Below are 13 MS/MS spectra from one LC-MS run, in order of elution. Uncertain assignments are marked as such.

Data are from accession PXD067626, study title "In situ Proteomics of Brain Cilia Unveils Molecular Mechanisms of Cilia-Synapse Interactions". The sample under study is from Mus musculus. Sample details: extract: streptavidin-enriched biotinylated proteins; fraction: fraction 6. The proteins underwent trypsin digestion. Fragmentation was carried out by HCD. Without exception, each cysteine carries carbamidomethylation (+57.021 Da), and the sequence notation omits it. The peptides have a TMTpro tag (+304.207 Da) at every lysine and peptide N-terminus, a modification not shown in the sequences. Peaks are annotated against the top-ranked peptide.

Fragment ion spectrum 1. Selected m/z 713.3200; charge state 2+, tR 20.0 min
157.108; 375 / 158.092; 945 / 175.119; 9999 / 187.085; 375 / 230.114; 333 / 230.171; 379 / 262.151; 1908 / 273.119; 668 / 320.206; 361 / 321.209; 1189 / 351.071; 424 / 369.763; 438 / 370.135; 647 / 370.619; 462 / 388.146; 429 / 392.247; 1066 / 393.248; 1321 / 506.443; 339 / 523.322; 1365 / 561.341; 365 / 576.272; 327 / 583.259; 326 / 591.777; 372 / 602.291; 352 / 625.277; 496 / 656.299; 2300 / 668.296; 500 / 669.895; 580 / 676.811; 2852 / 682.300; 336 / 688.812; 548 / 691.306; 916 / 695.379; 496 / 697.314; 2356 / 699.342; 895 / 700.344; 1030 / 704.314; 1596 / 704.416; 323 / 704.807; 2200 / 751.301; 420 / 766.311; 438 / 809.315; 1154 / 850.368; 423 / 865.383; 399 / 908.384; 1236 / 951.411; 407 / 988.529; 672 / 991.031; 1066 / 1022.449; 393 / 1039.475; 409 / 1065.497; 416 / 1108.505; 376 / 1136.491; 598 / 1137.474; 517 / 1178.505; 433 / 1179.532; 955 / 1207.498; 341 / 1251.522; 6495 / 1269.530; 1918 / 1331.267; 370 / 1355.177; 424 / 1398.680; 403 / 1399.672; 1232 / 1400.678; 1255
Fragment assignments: no ion series assigned
Match: unidentified

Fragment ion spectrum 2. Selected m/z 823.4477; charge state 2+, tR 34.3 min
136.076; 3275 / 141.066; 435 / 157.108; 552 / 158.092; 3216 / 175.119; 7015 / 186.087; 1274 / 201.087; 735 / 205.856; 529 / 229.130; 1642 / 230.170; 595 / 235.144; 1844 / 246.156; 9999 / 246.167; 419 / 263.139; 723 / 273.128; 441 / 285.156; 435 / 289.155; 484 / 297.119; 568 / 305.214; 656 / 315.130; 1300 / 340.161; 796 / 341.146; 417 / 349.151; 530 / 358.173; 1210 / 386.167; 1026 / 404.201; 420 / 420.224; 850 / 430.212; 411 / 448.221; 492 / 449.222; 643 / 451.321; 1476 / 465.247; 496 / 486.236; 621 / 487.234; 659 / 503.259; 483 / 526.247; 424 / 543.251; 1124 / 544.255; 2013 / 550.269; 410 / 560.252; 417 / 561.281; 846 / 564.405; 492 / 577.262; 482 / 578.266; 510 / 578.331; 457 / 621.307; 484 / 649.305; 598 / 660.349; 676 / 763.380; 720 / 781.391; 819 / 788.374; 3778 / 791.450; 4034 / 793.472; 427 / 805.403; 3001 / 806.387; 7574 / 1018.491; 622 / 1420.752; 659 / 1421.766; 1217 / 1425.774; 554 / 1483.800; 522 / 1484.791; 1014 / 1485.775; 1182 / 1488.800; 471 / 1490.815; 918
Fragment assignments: no ion series assigned
Match: no confident match

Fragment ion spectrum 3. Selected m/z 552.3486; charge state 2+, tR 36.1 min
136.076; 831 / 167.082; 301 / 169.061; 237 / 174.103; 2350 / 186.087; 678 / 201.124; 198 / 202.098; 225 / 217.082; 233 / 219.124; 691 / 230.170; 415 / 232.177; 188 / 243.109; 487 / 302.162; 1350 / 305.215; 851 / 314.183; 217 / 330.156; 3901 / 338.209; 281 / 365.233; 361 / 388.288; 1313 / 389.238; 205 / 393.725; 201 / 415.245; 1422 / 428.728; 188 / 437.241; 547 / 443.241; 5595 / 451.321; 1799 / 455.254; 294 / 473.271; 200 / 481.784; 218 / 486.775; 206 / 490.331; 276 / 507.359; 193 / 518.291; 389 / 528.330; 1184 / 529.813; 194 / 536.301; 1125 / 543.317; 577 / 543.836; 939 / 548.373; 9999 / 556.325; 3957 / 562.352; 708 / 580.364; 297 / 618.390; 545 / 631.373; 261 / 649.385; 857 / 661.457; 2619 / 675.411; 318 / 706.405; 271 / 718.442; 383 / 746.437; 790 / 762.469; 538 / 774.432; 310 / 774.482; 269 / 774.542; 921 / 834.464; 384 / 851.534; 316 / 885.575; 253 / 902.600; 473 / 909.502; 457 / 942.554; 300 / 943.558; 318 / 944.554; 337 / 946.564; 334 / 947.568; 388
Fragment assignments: no ion series assigned
Match: no confident match

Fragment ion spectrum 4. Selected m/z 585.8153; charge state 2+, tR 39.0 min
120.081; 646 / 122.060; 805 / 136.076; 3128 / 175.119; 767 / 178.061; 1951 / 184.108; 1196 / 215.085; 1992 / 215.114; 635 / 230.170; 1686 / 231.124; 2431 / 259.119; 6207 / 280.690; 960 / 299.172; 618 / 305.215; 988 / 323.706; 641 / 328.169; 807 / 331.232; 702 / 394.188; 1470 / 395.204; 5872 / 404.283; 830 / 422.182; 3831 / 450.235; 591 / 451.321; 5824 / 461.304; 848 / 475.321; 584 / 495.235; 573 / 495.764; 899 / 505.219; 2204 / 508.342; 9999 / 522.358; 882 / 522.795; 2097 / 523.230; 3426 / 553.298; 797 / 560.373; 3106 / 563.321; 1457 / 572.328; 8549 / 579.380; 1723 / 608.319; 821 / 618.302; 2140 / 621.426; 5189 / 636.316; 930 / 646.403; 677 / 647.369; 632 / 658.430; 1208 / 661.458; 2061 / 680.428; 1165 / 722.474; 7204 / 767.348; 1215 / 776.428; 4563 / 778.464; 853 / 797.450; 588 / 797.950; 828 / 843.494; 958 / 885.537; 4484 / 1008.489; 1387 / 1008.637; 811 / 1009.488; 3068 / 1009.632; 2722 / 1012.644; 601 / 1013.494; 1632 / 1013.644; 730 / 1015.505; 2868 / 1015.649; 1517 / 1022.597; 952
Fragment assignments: no ion series assigned
Match: no reliable match

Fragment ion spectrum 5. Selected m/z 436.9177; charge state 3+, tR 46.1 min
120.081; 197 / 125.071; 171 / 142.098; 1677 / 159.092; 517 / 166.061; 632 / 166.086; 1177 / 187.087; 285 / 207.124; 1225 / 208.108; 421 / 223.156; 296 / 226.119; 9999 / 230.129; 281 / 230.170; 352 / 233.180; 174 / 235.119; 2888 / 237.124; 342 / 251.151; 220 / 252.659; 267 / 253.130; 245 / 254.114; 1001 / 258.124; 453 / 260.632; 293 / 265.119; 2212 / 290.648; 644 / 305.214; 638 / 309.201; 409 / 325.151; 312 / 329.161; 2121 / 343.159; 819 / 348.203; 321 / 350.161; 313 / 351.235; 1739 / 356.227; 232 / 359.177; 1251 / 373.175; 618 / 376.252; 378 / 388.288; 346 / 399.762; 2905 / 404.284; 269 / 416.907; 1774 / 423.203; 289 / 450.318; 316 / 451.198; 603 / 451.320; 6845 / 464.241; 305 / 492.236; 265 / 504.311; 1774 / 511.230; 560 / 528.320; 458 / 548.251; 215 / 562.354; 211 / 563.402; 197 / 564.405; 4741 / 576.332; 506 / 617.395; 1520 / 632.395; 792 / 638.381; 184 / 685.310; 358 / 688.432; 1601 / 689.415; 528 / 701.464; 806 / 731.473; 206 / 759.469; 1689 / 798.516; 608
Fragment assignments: no ion series assigned
Match: unassigned

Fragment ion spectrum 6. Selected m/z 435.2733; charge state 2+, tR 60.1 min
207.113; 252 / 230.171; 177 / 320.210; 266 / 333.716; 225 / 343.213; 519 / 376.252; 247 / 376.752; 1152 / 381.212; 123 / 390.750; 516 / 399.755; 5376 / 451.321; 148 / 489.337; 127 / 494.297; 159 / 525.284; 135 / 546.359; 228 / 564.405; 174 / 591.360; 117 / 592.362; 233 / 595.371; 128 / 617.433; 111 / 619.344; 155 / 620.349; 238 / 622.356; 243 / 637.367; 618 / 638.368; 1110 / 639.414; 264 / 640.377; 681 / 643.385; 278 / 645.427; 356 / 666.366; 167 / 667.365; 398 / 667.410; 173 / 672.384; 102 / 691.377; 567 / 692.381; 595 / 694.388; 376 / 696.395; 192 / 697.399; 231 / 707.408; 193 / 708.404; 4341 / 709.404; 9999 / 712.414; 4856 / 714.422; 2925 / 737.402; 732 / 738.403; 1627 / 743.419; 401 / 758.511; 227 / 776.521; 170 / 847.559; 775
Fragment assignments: no ion series assigned
Match: unknown

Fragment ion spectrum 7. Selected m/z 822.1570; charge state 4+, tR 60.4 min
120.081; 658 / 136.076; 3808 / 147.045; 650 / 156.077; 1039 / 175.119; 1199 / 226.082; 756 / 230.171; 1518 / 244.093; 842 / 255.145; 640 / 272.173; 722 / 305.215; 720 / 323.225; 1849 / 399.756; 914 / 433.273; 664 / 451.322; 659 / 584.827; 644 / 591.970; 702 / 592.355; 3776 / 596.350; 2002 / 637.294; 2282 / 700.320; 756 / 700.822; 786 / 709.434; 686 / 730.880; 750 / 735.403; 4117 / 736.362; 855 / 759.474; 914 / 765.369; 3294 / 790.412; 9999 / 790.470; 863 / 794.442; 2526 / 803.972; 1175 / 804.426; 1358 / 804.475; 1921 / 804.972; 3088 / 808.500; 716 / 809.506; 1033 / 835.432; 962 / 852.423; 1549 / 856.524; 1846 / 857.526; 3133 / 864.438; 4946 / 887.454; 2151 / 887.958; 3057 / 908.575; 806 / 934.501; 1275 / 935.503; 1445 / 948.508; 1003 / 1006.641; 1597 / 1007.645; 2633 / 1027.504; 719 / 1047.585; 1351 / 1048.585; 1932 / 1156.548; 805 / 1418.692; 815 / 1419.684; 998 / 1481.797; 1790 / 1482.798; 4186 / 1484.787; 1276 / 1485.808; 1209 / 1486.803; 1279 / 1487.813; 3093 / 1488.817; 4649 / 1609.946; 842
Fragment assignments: no ion series assigned
Match: no confident match

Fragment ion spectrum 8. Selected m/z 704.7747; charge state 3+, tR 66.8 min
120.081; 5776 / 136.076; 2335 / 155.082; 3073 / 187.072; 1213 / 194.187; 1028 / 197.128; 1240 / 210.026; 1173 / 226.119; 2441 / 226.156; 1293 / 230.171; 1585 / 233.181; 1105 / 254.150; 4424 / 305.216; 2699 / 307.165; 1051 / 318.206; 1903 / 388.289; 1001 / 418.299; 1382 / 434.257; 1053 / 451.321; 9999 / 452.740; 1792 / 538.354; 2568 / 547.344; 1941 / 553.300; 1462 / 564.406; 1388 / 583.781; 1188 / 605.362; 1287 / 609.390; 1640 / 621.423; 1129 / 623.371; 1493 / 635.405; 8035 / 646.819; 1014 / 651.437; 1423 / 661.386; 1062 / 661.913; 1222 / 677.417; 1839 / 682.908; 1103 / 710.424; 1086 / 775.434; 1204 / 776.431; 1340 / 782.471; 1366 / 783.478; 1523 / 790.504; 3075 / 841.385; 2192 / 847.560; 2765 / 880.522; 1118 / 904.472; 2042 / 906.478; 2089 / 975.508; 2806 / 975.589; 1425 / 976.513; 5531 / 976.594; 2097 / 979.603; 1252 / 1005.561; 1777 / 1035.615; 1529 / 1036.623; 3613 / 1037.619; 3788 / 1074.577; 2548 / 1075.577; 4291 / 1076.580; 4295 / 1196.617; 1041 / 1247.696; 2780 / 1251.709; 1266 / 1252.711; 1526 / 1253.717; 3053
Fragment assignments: no ion series assigned
Match: not identified

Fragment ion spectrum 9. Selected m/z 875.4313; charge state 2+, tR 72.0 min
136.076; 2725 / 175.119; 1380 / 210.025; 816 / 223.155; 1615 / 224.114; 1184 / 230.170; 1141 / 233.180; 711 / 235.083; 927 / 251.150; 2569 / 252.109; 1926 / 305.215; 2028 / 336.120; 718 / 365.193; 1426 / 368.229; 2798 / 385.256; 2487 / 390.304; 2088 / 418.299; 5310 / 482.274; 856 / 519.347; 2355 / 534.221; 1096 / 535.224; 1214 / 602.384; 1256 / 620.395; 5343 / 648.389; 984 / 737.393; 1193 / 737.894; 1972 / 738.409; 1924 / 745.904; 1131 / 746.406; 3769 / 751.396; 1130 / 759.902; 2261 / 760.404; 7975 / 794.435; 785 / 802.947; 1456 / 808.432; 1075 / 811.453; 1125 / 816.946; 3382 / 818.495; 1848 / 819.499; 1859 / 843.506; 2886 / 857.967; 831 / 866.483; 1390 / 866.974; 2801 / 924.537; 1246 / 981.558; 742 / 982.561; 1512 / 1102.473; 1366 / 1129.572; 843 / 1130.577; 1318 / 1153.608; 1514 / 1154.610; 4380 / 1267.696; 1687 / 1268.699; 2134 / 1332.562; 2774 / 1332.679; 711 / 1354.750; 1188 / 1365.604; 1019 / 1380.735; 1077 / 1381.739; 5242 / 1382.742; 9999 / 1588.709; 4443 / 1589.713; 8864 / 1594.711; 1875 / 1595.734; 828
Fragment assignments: no ion series assigned
Match: none found

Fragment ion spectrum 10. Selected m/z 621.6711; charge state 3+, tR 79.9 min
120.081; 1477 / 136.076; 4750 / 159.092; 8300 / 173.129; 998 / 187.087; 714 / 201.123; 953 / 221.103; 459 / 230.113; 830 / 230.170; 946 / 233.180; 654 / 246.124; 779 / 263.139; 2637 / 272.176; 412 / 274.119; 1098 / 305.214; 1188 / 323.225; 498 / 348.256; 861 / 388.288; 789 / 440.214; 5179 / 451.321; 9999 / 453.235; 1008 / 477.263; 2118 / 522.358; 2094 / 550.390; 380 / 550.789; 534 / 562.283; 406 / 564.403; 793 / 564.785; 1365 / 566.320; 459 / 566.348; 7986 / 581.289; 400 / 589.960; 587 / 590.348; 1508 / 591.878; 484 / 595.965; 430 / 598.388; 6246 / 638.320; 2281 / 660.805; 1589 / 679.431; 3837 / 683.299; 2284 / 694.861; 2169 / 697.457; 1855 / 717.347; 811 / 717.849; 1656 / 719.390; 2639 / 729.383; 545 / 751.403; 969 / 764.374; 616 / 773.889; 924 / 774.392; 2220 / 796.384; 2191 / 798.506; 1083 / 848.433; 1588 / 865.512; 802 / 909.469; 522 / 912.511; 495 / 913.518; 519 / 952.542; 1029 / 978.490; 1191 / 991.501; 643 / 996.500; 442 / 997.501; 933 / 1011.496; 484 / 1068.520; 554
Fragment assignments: no ion series assigned
Match: no reliable match

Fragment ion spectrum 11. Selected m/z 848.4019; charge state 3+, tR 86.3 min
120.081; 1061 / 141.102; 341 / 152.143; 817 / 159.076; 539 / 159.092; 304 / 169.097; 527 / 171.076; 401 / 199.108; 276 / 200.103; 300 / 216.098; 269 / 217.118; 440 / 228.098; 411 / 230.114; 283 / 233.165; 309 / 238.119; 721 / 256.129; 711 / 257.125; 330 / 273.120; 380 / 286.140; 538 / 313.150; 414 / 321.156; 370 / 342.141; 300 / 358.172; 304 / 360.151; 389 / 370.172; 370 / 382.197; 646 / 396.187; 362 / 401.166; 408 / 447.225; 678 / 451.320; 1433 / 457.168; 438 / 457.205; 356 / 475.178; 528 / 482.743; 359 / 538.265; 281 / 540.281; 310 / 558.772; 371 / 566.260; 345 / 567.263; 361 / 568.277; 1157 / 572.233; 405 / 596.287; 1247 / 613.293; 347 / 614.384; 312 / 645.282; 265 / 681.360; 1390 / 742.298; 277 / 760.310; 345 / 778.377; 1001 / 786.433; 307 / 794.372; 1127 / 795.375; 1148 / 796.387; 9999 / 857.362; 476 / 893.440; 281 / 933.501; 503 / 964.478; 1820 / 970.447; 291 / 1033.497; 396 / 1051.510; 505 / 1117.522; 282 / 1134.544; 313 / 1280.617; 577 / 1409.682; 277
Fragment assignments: no ion series assigned
Match: no peptide assigned

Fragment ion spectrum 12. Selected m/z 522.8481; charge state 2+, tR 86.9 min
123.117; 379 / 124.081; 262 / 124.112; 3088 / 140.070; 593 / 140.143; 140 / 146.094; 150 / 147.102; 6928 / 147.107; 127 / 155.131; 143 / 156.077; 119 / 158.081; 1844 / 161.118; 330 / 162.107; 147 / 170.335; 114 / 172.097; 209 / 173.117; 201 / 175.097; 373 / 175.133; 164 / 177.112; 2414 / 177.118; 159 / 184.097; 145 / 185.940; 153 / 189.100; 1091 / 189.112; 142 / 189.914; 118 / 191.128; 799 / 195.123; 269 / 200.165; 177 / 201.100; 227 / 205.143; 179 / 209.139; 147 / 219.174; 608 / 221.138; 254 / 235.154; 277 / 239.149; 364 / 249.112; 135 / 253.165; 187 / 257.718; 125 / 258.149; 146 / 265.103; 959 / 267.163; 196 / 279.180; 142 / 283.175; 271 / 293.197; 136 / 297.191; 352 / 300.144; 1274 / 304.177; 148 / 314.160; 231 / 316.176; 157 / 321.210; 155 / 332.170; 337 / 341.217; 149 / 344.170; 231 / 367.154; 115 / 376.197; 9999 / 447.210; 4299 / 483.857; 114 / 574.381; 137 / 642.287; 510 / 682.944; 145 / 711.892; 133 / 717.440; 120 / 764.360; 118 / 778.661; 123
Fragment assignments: no ion series assigned
Match: unassigned

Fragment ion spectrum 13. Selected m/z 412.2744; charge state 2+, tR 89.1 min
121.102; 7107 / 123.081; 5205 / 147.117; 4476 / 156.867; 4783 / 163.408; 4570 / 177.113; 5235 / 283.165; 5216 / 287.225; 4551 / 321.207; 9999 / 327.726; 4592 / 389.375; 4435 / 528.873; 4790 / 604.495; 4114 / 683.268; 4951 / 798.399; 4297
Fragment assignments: no ion series assigned
Match: not identified